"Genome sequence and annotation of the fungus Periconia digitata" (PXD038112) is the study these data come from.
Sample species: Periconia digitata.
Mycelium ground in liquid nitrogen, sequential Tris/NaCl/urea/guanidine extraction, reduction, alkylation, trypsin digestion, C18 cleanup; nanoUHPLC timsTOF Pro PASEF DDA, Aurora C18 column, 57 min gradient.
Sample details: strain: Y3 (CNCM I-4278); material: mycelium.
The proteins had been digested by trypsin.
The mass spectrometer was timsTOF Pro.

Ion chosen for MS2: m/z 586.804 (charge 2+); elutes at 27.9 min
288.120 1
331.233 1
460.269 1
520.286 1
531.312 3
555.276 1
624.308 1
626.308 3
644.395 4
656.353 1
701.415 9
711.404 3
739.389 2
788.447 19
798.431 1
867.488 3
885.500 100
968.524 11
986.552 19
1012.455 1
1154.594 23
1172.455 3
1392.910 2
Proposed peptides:
1) DATPSGLAEALK [0.99]
PTMs: none | Monoisotopic mass: 1171.6085 Da | Explained intensity: 76% | Bonds covered: 7 of 11 | Observed mass: 1171.593 Da | Residues the ladder does not order: D1-A2, A8-E9, A10-K12
Explained peaks: 288.120: b3; 331.233: y3; 520.286: y11-H2O(2+); 531.312: y5; 555.276: PSGLAE internal; 644.395: y6; 701.415: y7; 788.447: y8; 867.488: y9-H2O; 885.500: y9; 986.552: y10